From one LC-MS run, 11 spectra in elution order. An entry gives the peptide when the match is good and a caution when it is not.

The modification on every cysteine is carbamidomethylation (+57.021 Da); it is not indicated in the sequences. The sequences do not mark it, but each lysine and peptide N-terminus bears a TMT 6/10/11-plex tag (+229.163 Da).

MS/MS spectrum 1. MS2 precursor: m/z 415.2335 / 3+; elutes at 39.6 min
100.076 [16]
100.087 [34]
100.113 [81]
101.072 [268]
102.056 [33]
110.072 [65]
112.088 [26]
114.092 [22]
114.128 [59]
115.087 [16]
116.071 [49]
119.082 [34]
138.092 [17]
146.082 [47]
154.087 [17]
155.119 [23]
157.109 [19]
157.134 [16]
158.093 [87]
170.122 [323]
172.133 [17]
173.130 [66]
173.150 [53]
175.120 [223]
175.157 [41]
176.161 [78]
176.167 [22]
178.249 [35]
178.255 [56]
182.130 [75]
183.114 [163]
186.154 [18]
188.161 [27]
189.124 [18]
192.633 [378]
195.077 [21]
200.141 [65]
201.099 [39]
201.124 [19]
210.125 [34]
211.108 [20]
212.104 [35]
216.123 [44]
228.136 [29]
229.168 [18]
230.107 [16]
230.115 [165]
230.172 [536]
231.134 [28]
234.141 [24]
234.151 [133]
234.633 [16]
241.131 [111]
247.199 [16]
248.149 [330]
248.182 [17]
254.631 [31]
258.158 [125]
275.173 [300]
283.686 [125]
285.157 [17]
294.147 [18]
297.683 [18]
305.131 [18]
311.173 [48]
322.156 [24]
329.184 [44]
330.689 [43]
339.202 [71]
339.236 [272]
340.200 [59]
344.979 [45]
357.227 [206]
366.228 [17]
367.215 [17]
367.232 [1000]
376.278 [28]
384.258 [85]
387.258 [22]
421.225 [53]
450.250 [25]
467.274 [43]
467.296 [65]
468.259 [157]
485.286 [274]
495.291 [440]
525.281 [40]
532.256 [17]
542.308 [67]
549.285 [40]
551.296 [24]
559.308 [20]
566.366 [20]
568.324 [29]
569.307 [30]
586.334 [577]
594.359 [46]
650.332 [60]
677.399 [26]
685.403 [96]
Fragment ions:
101.07: immonium Q
110.07: immonium H
112.09: immonium R-NH3
157.11: y1-H2O
158.09: y1-NH3
175.12: y1
230.17: cleaved tag
248.15: b2^2
258.16: y2-CH4SO
297.68: b3^2
305.13: y2-NH3
311.17: int. QVT-H2O
322.16: y2
329.18: int. QVT
339.20: b4-H2O^2
339.24: a1
357.23: y3-CH4SO
367.23: b1
421.23: y3
467.30: a2
485.29: y4-CH4SO
495.29: b2
532.26: y4-NH3
549.29: y4
566.37: a3
586.33: y5-CH4SO
594.36: b3
650.33: y5
677.40: b4-H2O
685.40: y6-CH4SO
Best match: HQVTQVM(+15.99)R
Probability: 99%

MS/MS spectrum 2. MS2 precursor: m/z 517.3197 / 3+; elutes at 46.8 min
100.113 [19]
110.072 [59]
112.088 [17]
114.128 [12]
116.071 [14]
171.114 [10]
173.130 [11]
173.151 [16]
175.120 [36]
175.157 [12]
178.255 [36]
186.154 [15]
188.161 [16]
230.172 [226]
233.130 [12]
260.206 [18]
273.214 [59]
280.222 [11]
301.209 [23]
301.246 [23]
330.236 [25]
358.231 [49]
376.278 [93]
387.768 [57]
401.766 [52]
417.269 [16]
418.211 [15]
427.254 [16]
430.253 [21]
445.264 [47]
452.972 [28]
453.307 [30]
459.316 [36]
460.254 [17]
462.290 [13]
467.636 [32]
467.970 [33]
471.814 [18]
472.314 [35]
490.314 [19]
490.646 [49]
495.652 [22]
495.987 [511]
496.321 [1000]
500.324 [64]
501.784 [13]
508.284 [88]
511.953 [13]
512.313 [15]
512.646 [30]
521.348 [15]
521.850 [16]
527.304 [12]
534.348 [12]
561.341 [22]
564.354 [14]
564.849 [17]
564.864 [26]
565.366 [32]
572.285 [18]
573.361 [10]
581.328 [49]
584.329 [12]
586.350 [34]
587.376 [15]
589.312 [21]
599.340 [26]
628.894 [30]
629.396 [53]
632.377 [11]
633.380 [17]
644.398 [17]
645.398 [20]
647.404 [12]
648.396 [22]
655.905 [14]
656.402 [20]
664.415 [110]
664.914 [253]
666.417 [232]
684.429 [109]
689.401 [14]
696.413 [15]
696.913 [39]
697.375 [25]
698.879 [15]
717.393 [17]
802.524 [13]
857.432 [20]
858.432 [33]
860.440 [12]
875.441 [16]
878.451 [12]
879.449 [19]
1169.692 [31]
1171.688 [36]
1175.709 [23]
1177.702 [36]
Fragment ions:
230.17: cleaved tag
330.24: a1
358.23: b1
376.28: y1
401.77: b3^2
417.27: a2
427.25: b2-H2O
445.26: b2
459.32: y2-CH4SO
495.99: precursor-CH4SO^3
587.38: y3-CH4SO
684.43: y4-CH4SO
802.52: b3
Best match: QSKPQM(+15.99)K
Probability: 80%
Next best: something unlisted - 20%

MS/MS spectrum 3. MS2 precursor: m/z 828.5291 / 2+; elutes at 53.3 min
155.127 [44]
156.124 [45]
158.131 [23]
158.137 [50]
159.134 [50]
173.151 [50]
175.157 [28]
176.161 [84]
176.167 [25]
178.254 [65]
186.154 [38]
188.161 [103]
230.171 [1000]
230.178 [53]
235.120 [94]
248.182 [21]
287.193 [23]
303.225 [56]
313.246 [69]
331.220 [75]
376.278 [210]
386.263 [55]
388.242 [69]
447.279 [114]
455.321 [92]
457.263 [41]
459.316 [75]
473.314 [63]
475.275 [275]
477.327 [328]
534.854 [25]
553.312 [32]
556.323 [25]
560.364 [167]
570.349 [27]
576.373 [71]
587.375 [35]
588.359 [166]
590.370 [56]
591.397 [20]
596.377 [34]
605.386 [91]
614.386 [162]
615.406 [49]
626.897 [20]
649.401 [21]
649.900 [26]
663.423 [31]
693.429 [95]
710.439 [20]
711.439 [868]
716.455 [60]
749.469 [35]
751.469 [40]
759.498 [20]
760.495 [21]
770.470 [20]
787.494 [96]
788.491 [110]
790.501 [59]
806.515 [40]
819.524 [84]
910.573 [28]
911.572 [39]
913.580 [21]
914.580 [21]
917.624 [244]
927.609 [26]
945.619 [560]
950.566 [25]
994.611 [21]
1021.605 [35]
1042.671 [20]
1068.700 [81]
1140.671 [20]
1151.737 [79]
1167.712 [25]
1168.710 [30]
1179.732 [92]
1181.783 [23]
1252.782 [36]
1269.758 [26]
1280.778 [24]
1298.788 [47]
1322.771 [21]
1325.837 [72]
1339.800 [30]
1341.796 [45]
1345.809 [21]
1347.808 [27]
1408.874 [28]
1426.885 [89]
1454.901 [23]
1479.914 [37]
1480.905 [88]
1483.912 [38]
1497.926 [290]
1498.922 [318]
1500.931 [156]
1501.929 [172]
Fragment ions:
230.17: cleaved tag
235.12: int. PH
303.23: a1
331.22: b1
376.28: y1
388.24: b2
447.28: a3
455.32: int. KP
457.26: b3-H2O
459.32: y2-H2O
473.31: b5^2
475.28: b3
477.33: y2
534.85: y5^2
560.36: a4
570.35: b4-H2O
588.36: b4
590.37: b7^2
591.40: y6^2
596.38: y3-H2O
614.39: y3
615.41: int. GSIK
663.42: y8^2
693.43: y4-H2O
711.44: y4
819.52: precursor-H2O^2
917.62: a5
927.61: b5-H2O
945.62: b5
1042.67: b6
1068.70: y5
1151.74: a7
1179.73: b7
1181.78: y6
1252.78: a8
1280.78: b8
1325.84: y8
Best match: TGSIKPHTK
Probability: 99%

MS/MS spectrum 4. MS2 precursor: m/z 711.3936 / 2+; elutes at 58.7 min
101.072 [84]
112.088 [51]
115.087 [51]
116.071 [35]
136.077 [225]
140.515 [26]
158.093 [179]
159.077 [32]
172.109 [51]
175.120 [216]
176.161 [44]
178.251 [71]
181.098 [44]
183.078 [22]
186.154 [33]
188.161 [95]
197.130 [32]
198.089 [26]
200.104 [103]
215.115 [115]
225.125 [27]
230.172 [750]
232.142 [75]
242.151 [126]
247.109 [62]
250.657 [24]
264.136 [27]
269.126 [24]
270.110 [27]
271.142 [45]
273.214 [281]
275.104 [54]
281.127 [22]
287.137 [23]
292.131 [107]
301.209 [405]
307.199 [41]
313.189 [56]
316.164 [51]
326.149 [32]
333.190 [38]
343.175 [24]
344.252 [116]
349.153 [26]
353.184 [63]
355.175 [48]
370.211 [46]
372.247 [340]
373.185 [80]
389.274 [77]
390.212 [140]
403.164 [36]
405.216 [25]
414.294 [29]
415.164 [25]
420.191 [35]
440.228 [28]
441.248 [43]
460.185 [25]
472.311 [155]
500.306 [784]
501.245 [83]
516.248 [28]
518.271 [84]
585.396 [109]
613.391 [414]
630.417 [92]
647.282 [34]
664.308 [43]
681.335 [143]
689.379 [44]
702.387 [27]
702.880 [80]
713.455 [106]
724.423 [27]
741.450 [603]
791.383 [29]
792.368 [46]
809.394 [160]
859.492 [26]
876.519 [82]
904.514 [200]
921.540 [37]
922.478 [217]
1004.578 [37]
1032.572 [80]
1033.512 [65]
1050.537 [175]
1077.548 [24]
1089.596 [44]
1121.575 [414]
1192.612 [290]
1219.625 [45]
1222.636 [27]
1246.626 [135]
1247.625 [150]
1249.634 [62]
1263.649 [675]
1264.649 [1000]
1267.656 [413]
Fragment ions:
101.07: immonium Q
112.09: immonium R-NH3
136.08: immonium Y
158.09: y1-NH3
159.08: int. GT
172.11: int. AQ-CO
175.12: y1
200.10: int. AQ
215.12: y2-NH3
230.17: cleaved tag
232.14: y2
242.15: int. QL
264.14: int. QY-CO
269.13: int. QGT-H2O
273.21: a1
287.14: int. QGT
292.13: int. QY
301.21: b1
313.19: int. AQL
316.16: y3-NH3
333.19: y3
344.25: a2
349.15: int. YQG
370.21: int. QLQ
372.25: b2
373.19: y4-NH3
390.21: y4
405.22: int. LQY
420.19: int. QYQ
441.25: int. AQLQ
472.31: a3
500.31: b3
501.25: y5-NH3
518.27: y5
585.40: a4
613.39: b4
664.31: y6-NH3
681.34: y6
702.39: precursor-H2O^2
702.88: precursor-NH3^2
713.46: a5
724.42: b5-NH3
741.45: b5
791.38: y7-H2O
792.37: y7-NH3
809.39: y7
876.52: a6
904.51: b6
922.48: y8
1004.58: a7
1032.57: b7
1033.51: y9-NH3
1050.54: y9
1089.60: b8
1121.58: y10
Best match: AAQLQYQGTGR
Probability: 99%

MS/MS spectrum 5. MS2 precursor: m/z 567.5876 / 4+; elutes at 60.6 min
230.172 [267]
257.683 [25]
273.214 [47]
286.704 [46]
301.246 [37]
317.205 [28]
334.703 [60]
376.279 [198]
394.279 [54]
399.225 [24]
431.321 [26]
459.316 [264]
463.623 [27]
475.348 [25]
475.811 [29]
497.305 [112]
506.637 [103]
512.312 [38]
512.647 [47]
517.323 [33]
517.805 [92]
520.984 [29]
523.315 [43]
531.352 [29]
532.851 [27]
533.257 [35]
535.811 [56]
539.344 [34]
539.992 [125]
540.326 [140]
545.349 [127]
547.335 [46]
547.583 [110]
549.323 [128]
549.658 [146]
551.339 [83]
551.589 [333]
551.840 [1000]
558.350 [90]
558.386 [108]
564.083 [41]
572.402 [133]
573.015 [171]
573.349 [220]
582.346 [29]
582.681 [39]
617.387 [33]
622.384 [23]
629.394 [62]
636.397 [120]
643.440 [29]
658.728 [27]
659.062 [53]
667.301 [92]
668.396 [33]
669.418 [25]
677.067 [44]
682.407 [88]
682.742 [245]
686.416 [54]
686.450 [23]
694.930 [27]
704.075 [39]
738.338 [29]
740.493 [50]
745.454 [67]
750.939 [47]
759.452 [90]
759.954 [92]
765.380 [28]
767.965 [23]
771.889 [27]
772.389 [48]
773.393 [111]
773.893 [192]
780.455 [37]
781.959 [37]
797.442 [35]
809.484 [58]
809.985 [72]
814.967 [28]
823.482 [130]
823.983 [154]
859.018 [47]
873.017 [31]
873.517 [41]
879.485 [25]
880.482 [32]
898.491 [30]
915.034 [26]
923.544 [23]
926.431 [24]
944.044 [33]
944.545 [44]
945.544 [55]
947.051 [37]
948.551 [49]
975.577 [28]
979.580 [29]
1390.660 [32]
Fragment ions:
230.17: cleaved tag
317.21: b1
376.28: y1
394.28: b3^2
399.23: y11^4
459.32: y2-CH4SO
463.62: b8^3
475.81: b4^2
506.64: b9^3
523.32: y2
545.35: b5-NH3^2
549.32: b10^3
549.66: b10^3 13C
551.59: precursor-CH4SO^4
558.39: y3-CH4SO
582.35: b11^3
582.68: b11^3 13C
622.38: y3
629.39: b7-NH3^2
686.42: b8-NH3^2
686.45: y4-CH4SO
694.93: b8^2
750.94: b9-NH3^2
759.45: b9^2
759.95: b9^2 13C
797.44: y11^2
814.97: b10-NH3^2
823.48: b10^2
823.98: b10^2 13C
873.02: b11^2
873.52: b11^2 13C
879.49: y5
Best match: SKLYRPANEQVM(+15.99)K
Probability: 99%

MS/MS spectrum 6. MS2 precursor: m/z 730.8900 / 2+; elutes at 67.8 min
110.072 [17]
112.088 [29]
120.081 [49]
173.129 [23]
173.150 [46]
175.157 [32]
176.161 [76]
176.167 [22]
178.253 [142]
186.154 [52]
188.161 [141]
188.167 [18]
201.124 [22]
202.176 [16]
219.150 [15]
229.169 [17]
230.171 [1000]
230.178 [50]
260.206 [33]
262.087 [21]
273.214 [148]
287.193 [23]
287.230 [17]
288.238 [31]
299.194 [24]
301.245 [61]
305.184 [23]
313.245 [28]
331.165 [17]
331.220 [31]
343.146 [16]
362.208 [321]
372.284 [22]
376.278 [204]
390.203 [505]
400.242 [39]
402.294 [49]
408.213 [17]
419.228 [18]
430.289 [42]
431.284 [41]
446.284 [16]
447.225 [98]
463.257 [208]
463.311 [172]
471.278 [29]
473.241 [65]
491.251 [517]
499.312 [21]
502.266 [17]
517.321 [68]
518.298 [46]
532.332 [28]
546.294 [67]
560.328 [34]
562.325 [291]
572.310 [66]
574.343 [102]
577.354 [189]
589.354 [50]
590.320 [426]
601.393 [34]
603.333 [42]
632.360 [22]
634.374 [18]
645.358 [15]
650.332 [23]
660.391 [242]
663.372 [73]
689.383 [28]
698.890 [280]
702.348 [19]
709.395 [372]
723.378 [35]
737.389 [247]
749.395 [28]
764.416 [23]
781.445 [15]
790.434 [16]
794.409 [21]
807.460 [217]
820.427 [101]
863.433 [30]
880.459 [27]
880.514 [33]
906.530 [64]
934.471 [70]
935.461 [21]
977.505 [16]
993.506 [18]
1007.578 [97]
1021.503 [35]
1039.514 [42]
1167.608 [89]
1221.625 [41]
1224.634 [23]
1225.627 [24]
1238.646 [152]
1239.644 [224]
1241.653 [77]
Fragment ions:
120.08: immonium F
230.17: cleaved tag
362.21: a1
376.28: y1
390.20: b1
446.28: y2-NH3
463.26: a2
463.31: y2
473.24: b2-H2O
491.25: b2
560.33: y3-NH3
562.33: a3
572.31: b3-H2O
577.35: y3
590.32: b3
660.39: y4-CH4SO
698.89: precursor-CH4SO^2
709.40: a4
737.39: b4
807.46: y5-CH4SO
820.43: b5-CH4SO
906.53: y6-CH4SO
934.47: b6-CH4SO
1007.58: y7-CH4SO
1021.50: b7-CH4SO
Best match: CTVFM(+15.99)NSK
Probability: 99%

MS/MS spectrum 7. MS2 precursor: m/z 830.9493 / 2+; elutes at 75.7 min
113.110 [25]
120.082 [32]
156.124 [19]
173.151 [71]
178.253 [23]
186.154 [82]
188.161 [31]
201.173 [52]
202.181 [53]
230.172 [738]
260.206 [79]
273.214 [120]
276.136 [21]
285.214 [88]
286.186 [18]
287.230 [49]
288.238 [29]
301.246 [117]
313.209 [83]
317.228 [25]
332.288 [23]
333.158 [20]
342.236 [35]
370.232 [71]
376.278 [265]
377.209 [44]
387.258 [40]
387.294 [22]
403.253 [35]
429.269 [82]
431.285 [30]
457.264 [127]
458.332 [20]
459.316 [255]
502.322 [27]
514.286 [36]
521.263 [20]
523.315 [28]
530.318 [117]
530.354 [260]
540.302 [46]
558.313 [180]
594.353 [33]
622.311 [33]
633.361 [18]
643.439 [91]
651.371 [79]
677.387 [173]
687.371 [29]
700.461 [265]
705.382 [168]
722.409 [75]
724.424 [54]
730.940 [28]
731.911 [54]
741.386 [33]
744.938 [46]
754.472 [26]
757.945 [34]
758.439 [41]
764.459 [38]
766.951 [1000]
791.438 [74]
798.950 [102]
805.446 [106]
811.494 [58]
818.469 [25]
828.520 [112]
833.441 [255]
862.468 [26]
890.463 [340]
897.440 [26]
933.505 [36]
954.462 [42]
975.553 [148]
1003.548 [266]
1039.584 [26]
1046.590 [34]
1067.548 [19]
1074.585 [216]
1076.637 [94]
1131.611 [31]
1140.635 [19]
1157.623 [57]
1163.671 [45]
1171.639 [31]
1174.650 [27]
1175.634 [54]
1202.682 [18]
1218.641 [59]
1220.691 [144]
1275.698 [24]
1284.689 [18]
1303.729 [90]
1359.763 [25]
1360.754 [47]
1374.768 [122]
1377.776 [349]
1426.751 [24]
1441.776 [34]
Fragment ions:
120.08: immonium F
230.17: cleaved tag
370.23: b2-CH4SO
376.28: y1
377.21: b1
457.26: b3-CH4SO
459.32: y2-CH4SO
521.26: b3
523.32: y2
530.35: y3-CH4SO
558.31: b4-CH4SO
594.35: y3
622.31: b4
643.44: y4-CH4SO
700.46: y5-CH4SO
705.38: b5-CH4SO
764.46: y5
798.95: precursor-CH4SO^2
828.52: y6-CH4SO
833.44: b6-CH4SO
890.46: b7-CH4SO
897.44: b6
954.46: b7
1003.55: b8-CH4SO
1039.58: y7
1067.55: b8
1074.59: b9-CH4SO
1076.64: y8-CH4SO
1140.64: y8
1163.67: y9-CH4SO
1220.69: y10-CH4SO
1284.69: y10
Best match: M(+15.99)GSTFQGLAM(+15.99)K
Probability: 90%

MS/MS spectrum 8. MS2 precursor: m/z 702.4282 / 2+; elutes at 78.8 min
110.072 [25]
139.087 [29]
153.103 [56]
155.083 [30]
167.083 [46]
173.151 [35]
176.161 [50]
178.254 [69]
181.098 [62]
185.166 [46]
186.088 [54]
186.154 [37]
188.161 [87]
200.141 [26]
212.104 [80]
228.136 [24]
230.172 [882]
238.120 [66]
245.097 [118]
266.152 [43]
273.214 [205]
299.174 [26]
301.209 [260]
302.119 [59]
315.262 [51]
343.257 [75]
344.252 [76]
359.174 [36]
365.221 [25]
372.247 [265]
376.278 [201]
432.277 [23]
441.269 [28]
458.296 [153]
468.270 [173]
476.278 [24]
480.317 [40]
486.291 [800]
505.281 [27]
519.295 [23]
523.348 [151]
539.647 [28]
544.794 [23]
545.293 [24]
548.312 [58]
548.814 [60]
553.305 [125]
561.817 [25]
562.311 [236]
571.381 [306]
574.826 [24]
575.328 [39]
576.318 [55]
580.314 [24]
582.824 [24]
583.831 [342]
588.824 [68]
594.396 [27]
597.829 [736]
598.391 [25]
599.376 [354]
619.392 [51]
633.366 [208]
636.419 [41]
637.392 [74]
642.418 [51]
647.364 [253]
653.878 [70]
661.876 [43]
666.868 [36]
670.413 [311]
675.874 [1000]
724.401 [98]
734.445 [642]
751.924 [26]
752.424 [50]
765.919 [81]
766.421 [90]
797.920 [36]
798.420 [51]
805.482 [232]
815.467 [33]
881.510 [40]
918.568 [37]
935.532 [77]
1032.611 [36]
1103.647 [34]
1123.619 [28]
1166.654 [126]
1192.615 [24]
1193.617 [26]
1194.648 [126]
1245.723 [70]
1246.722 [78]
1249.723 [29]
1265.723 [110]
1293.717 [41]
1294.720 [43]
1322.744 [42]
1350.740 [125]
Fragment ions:
230.17: cleaved tag
273.21: a1
299.17: int. ANI
301.21: b1
344.25: a2
359.17: int. PNF
372.25: b2
376.28: y1
458.30: a3
486.29: b3
523.35: y2
571.38: a4
599.38: b4
637.39: y3
642.42: a5
670.41: b5
734.45: y4
805.48: y5
881.51: b7
918.57: y6
1032.61: y7
1103.65: y8
Best match: AANIAPNFK
Probability: 99%

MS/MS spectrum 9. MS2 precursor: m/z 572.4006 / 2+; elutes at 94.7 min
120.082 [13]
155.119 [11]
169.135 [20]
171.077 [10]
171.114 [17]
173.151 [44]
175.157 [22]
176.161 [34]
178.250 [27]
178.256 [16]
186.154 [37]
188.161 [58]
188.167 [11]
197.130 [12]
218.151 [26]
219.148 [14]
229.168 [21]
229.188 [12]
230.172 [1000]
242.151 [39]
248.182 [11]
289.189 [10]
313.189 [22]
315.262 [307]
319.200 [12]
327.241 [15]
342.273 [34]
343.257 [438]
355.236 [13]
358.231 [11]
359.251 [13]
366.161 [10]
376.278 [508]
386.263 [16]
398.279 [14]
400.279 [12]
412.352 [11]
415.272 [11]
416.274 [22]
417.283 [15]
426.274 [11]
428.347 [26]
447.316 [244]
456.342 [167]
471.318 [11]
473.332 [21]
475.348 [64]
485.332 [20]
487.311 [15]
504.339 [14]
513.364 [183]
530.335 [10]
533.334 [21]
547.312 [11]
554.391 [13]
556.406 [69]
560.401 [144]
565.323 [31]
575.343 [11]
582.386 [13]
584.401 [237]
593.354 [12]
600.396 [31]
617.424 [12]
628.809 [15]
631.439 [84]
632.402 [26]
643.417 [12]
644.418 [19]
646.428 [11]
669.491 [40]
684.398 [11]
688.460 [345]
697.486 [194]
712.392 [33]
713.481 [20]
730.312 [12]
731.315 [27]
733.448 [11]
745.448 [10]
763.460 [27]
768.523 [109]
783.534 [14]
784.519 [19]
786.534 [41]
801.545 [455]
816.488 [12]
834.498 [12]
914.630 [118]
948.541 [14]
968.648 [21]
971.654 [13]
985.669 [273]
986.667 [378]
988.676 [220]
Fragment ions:
171.11: int. LG
230.17: cleaved tag
242.15: int. LGA
313.19: int. GALA
315.26: a1
343.26: b1
355.24: int. LGAL
359.25: y1-NH3
376.28: y1
428.35: a2
447.32: y2
456.34: b2
513.36: b3
556.41: a4
560.40: y3
584.40: b4
631.44: y4
669.49: a5
688.46: y5
697.49: b5
768.52: b6
784.52: y6-NH3
801.55: y6
Best match: ILGALAK
Probability: 99%

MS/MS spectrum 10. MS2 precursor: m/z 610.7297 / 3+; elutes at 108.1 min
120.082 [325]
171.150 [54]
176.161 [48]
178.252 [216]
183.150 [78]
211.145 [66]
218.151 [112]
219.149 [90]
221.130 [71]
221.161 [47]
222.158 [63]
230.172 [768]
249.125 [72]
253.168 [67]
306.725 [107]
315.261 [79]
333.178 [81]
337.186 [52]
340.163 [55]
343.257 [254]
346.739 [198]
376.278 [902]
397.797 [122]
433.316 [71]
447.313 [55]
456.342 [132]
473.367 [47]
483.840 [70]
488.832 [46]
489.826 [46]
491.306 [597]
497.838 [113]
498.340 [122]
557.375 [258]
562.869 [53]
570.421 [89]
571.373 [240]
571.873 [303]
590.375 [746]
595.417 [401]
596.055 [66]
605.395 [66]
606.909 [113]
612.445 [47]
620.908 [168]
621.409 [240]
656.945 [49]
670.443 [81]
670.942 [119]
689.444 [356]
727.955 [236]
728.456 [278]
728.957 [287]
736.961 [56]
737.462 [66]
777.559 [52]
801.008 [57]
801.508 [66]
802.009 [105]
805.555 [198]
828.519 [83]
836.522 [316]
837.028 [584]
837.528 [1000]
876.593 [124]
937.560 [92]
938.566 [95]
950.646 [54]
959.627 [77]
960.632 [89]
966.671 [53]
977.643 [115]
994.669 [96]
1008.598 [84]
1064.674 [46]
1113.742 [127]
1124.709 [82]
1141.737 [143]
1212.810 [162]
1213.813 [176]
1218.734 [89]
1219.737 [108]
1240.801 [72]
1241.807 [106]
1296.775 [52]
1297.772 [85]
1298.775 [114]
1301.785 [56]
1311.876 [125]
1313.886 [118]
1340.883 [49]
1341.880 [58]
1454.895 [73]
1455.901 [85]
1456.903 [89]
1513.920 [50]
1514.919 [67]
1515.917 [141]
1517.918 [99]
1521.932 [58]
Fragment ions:
120.08: immonium F
183.15: int. PL-CO
211.15: int. PL
221.13: int. TF-CO
230.17: cleaved tag
249.13: int. TF
306.73: b3^2
315.26: a1
343.26: b1
346.74: b4-NH3^2
376.28: y1
447.31: b6^2
456.34: b2
488.83: b7-H2O^2
491.31: y2
497.84: b7^2
498.34: b7^2 13C
571.37: b8^2
571.87: b8^2 13C
590.38: y3
595.42: b3-NH3
612.45: b3
620.91: b9^2
621.41: b9^2 13C
670.44: b10^2
670.94: b10^2 13C
689.44: y4
727.96: b11^2
728.46: b11^2 13C
728.96: b11^2 13C2
805.56: b5-NH3
836.52: y5
876.59: b6-NH3
937.56: y6
938.57: y6 13C
966.67: a7
977.64: b7-NH3
994.67: b7
1008.60: y7
1113.74: a8
1124.71: b8-NH3
1141.74: b8
1212.81: a9
1213.81: a9 13C
1218.73: y9
1219.74: y9 13C
1240.80: b9
1241.81: b9 13C
1454.90: b11
1455.90: b11 13C
1456.90: b11 13C2
Best match: LLRPLATFVVDK
Probability: 99%

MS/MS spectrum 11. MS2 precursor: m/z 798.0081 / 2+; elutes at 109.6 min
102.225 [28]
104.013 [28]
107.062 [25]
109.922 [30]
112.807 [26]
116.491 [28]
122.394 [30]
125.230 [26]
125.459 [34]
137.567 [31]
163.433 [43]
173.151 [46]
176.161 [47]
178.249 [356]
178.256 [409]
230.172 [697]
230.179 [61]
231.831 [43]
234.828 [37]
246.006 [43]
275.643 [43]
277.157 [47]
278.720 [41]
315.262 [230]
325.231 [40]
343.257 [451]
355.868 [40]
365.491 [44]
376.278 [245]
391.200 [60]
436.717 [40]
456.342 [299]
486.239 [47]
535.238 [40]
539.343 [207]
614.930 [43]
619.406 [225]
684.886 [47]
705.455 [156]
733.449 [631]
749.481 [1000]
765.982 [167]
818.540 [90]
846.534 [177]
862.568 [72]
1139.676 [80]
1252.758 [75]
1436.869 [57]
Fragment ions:
230.17: cleaved tag
277.16: int. IY
315.26: a1
343.26: b1
376.28: y1
391.20: int. IYN
456.34: b2
539.34: y2
619.41: b3
705.46: a4
733.45: b4
749.48: y4
818.54: a5
846.53: b5
862.57: y5
1139.68: y7
1252.76: y8
Best match: IIYNIPLYK
Probability: 99%

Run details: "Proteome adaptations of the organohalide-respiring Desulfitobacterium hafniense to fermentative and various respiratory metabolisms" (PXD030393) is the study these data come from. The specimen is from Desulfitobacterium hafniense DCB-2. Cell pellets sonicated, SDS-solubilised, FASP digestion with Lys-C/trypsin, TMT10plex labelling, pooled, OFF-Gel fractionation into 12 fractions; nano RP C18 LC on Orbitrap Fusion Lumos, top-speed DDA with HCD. Experimental condition: strain: DCB-2; material: cells; extract: OFF-Gel peptide fraction; fraction: 12. Protease for the digest: trypsin. Recorded with HCD fragmentation (instrument: Orbitrap Fusion Lumos).